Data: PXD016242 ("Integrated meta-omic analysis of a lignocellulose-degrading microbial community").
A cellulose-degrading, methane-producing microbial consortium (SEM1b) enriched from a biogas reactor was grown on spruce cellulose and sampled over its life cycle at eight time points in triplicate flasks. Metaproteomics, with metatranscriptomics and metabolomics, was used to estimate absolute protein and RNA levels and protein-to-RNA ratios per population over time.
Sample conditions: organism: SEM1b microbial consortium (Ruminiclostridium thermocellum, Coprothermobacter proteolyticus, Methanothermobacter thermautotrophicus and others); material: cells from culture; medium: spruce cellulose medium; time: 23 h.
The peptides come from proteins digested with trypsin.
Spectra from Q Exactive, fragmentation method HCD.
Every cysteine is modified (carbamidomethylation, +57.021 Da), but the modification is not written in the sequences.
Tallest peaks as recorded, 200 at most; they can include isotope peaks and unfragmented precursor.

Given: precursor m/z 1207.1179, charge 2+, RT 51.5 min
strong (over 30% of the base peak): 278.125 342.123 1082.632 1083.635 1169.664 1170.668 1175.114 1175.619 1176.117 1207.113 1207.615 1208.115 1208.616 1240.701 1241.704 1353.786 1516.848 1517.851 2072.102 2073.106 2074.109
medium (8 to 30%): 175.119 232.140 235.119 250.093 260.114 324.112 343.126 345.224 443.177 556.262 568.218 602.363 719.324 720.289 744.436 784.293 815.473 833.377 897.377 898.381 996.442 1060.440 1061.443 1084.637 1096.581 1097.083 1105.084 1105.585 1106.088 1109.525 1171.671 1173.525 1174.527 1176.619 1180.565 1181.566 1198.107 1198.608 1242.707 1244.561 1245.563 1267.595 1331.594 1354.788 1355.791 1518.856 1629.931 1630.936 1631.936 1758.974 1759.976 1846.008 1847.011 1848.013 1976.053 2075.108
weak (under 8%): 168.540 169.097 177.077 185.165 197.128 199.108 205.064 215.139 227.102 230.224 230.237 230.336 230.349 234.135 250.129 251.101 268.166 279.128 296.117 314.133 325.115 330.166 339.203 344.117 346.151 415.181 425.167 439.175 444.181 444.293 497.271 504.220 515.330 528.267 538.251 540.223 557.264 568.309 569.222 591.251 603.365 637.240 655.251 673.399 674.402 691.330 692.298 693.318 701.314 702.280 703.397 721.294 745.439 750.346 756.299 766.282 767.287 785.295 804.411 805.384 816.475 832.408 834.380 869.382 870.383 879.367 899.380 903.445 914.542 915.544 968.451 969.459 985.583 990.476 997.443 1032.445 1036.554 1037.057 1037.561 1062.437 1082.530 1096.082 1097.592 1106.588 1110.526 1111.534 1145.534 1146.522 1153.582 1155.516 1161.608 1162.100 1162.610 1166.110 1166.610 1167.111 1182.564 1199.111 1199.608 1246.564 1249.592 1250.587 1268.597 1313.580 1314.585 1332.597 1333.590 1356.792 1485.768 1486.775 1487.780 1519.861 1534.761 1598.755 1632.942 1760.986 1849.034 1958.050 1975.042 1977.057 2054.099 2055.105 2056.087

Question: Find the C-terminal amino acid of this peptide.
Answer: The residue is arginine (R).

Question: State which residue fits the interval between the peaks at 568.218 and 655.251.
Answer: A residue mass of 87.032, that of serine (S), matches the observed gap of 87.033.

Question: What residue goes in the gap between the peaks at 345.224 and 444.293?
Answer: Gap of 99.069 observed, consistent with residue mass 99.068 for valine (V).

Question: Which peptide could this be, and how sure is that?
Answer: M[Oxidation]GHPESEIYLASPAVAAASAVLGR - 99%

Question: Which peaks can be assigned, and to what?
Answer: [(169.097, "internal PA"), (175.119, "y1"), (199.108, "internal PE-28"), (205.064, "b2"), (227.102, "internal PE"), (232.140, "y2"), (235.119, "internal HP"), (268.166, "internal PAV"), (278.125, "b3-64"), (279.128, "b3-64 isotope"), (314.133, "internal PES"), (324.112, "b3-18"), (325.115, "b3-18 isotope"), (330.166, "internal SEI"), (339.203, "internal PAVA"), (342.123, "b3"), (343.126, "b3 isotope"), (345.224, "y3"), (439.175, "b4"), (443.177, "internal PESE"), (444.181, "internal PESE isotope"), (444.293, "y4"), (504.220, "b5-64"), (515.330, "y5"), (540.223, "a5"), (556.262, "internal PESEI"), (557.264, "internal PESEI isotope"), (568.218, "b5"), (569.222, "b5 isotope"), (591.251, "b6-64"), (602.363, "y6"), (603.365, "y6 isotope"), (637.240, "b6-18"), (655.251, "b6"), (673.399, "y7"), (674.402, "y7 isotope"), (719.324, "internal PESEIY"), (744.436, "y8"), (745.439, "y8 isotope"), (750.346, "b14(2+)"), (756.299, "a7"), (766.282, "b7-18"), (767.287, "b7-18 isotope"), (784.293, "b7"), (785.295, "b7 isotope"), (815.473, "y9"), (816.475, "y9 isotope"), (833.377, "b8-64"), (834.380, "b8-64 isotope"), (869.382, "a8"), (870.383, "a8 isotope"), (879.367, "b8-18"), (897.377, "b8"), (898.381, "b8 isotope"), (899.380, "b8 2nd isotope"), (914.542, "y10"), (915.544, "y10 isotope"), (985.583, "y11"), (996.442, "b9-64"), (997.443, "b9-64 isotope"), (1032.445, "a9"), (1036.554, "y21(2+)"), (1037.057, "y21(2+) isotope"), (1037.561, "y21(2+) 2nd isotope"), (1060.440, "b9"), (1061.443, "b9 isotope"), (1062.437, "b9 2nd isotope"), (1082.632, "y12"), (1083.635, "y12 isotope"), (1084.637, "y12 2nd isotope"), (1096.082, "y22-18(2+)"), (1096.581, "y22-18(2+) isotope"), (1097.083, "y22-18(2+) 2nd isotope"), (1097.592, "y22-18(2+) 3rd isotope"), (1105.084, "y22(2+)"), (1105.585, "y22(2+) isotope"), (1106.088, "y22(2+) 2nd isotope"), (1106.588, "y22(2+) 3rd isotope"), (1109.525, "b10-64"), (1110.526, "b10-64 isotope"), (1111.534, "b10-64 2nd isotope"), (1145.534, "a10"), (1155.516, "b10-18"), (1169.664, "y13"), (1170.668, "y13 isotope"), (1171.671, "y13 2nd isotope"), (1173.525, "b10"), (1174.527, "b10 isotope"), (1175.114, "prec-64(2+)"), (1175.619, "prec-64(2+) isotope"), (1176.117, "prec-64(2+) 2nd isotope"), (1176.619, "prec-64(2+) 3rd isotope"), (1180.565, "b11-64"), (1181.566, "b11-64 isotope"), (1182.564, "b11-64 2nd isotope"), (1198.107, "prec-18(2+)"), (1198.608, "prec-18(2+) isotope"), (1199.111, "prec-18(2+) 2nd isotope"), (1199.608, "prec-18(2+) 3rd isotope"), (1207.113, "prec(2+)"), (1207.615, "prec(2+) isotope"), (1208.115, "prec(2+) 2nd isotope"), (1208.616, "prec(2+) 3rd isotope"), (1240.701, "y14"), (1241.704, "y14 isotope"), (1242.707, "y14 2nd isotope"), (1244.561, "b11"), (1245.563, "b11 isotope"), (1246.564, "b11 2nd isotope"), (1267.595, "b12-64"), (1268.597, "b12-64 isotope"), (1313.580, "b12-18"), (1314.585, "b12-18 isotope"), (1331.594, "b12"), (1332.597, "b12 isotope"), (1333.590, "b12 2nd isotope"), (1353.786, "y15"), (1354.788, "y15 isotope"), (1355.791, "y15 2nd isotope"), (1356.792, "y15 3rd isotope"), (1516.848, "y16"), (1517.851, "y16 isotope"), (1518.856, "y16 2nd isotope"), (1519.861, "y16 3rd isotope"), (1534.761, "b15-64"), (1598.755, "b15"), (1629.931, "y17"), (1630.936, "y17 isotope"), (1631.936, "y17 2nd isotope"), (1632.942, "y17 3rd isotope"), (1758.974, "y18"), (1759.976, "y18 isotope"), (1760.986, "y18 2nd isotope"), (1846.008, "y19"), (1847.011, "y19 isotope"), (1848.013, "y19 2nd isotope"), (1975.042, "y20"), (1976.053, "y20 isotope"), (1977.057, "y20 2nd isotope"), (2054.099, "y21-18"), (2055.105, "y21-18 isotope"), (2072.102, "y21"), (2073.106, "y21 isotope"), (2074.109, "y21 2nd isotope"), (2075.108, "y21 3rd isotope")]

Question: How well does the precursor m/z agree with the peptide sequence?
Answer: Error in ppm: +4.4 (calculated m/z 1207.1126).

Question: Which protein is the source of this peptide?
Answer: 3-isopropylmalate dehydratase large subunit (leuC, A3DHI4, Acetivibrio thermocellus), residues 389 to 412.

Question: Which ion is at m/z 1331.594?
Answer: The signal at m/z 1331.594 is annotated b12: the first 12 residues (MGHPESEIYLAS), charge 1+.